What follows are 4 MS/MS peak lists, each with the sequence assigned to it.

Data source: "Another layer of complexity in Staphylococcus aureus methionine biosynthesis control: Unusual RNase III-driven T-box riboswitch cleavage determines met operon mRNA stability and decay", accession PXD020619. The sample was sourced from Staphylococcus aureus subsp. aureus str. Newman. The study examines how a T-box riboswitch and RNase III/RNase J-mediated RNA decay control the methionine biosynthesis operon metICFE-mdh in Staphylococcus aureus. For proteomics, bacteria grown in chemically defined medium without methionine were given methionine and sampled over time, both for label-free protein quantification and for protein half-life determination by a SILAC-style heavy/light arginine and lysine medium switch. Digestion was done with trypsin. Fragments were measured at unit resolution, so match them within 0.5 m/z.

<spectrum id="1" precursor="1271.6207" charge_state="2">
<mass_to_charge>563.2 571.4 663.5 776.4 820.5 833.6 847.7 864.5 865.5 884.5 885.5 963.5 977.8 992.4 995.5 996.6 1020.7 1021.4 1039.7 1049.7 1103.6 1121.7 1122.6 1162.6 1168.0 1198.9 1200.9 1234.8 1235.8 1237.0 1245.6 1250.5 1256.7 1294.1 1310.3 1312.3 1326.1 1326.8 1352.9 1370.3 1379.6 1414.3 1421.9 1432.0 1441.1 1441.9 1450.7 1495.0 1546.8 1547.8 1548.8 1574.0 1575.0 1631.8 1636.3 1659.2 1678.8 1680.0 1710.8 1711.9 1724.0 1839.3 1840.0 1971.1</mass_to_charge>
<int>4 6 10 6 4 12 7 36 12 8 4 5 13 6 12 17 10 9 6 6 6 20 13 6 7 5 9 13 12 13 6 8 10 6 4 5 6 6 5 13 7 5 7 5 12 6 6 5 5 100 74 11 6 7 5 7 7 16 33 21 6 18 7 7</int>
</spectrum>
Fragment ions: {"y7": 864.5, "y8 +V": 963.5, "y9 +G": 1020.7, "y10 +T": 1121.7, "y11 +I": 1234.8, "y13 +SE": 1450.7, "y14 +P": 1547.8, "y15 +Y": 1710.8, "y18^2 +AMQ": 1021.4, "b9": 995.5, "b13": 1421.9, "b16 +TGV": 1678.8, "y10-18": 1103.6, "b9-18": 977.8, "b11-17": 1162.6, "y7 iso1": 865.5, "y10 iso1": 1122.6, "y11 iso1": 1235.8, "y14 iso1": 1548.8, "y15 iso1": 1711.9}
Call: AGLFLAMQYPSEITGVTNADFMR(+10.01)
P(correct): 0.90

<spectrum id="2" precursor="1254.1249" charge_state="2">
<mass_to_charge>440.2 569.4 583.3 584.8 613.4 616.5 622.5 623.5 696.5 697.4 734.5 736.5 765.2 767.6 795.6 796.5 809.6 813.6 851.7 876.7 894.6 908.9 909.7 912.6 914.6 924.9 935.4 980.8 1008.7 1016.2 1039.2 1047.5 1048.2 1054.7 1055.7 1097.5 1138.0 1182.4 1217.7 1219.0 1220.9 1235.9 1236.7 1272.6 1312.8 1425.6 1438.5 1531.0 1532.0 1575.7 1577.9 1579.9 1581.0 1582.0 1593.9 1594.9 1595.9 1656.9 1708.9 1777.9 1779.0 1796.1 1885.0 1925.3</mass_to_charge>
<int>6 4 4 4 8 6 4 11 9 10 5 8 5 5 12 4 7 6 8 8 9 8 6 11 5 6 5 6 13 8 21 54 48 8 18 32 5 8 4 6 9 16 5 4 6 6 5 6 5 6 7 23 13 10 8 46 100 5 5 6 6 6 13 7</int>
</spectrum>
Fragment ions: {"y6": 623.5, "y7 +I": 736.5, "y8 +D": 851.7, "y10 +GM(+15.99)": 1055.7, "y12 +QE": 1312.8, "y15 +PAD": 1595.9, "y16 +I": 1708.9, "y17 +S": 1796.1, "y20^2 +PSD": 1048.2, "y21^2 +V": 1097.5, "b9": 912.6, "b16": 1656.9, "b18 +DI": 1885.0, "y15-18": 1577.9, "y17-18": 1777.9, "y20-18^2": 1039.2, "b9-18": 894.6, "a6": 569.4}
Call: ITVVPSDSIPADQEGM(+15.99)DIGPNTVK(+8.01)
P(correct): 0.90

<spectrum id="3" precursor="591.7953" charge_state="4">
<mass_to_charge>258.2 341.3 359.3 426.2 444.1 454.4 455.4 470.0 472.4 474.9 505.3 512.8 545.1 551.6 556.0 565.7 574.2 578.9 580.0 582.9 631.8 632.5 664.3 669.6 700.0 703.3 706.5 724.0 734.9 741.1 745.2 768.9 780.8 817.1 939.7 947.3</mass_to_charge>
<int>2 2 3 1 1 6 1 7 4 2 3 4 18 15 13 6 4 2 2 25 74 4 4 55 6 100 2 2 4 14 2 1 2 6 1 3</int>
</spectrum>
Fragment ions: {"y12^2": 664.3, "y13^2 +A": 700.0, "y14^3 +H": 512.8, "y15^2 +P": 817.1, "y15^3": 545.1, "y17^3 +FL": 631.8, "y18^3 +L": 669.6, "y19^3 +T": 703.3, "y20^3 +L": 741.1, "b3 +SGL": 258.2, "b4 +T": 359.3, "b5 +L": 472.4, "b4-18": 341.3, "b5-18": 454.4, "y11^2 or y16^3": 582.9, "b5-18 iso1": 455.4}
Call: SGLTLFLPHAYEGQGPEHSSAR(+10.01)
P(correct): 0.99

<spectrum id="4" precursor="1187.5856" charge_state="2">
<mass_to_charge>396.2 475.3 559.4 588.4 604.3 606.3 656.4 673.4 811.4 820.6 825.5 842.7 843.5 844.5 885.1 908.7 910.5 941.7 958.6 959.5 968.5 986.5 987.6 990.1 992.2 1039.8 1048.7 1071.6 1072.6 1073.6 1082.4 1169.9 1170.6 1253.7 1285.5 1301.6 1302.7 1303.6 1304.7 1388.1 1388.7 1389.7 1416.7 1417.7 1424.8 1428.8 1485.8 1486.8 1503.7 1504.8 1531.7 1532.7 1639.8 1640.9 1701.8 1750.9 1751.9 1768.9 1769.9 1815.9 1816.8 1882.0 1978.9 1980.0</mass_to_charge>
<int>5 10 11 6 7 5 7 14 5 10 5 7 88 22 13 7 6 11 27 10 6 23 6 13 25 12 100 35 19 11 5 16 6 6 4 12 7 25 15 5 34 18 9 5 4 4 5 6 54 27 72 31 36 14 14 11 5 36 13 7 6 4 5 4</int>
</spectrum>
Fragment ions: {"y4": 396.2, "y5 +Y": 559.4, "y6 +N": 673.4, "y8 +GL": 843.5, "y9 +D": 958.6, "y10 +L": 1071.6, "y12 +DD": 1301.6, "y13 +S": 1388.7, "y14 +D": 1503.7, "y15 +K(+8.01)": 1639.8, "y15^2": 820.6, "y16 +E": 1768.9, "y16^2": 885.1, "y17 +I": 1882.0, "y17^2": 941.7, "y18^2 +T": 992.2, "y19^2 +I": 1048.7, "b5": 606.3, "b8 +EK(+8.01)D": 986.5, "b9 +S": 1073.6, "b11 +DD": 1303.6, "b12 +L": 1416.7, "b13 +D": 1531.7, "b15 +GL": 1701.8, "b16 +N": 1815.9, "b17 +Y": 1978.9, "b17^2": 990.1, "y6-17": 656.4, "y8-18": 825.5, "y14-18": 1485.8, "y14-17": 1486.8, "y15-18^2": 811.4, "y16-18": 1750.9, "y19-18^2": 1039.8, "b4-18": 475.3, "b5-18": 588.4, "b8-18": 968.5, "b10-18": 1170.6, "b11-18": 1285.5, "y8 iso1": 844.5, "y9 iso1": 959.5, "b8 iso1": 987.6, "y10 iso1": 1072.6, "y12 iso1": 1302.7, "b11 iso1": 1304.7, "y13 iso1": 1389.7, "b12 iso1": 1417.7, "y14 iso1": 1504.8, "b13 iso1": 1532.7, "y15 iso1": 1640.9, "y16 iso1": 1769.9, "b16 iso1": 1816.8, "b17 iso1": 1980.0}
Call: YDITIEK(+8.01)DSDDLDGLNYLAGK(+8.01)
P(correct): 0.99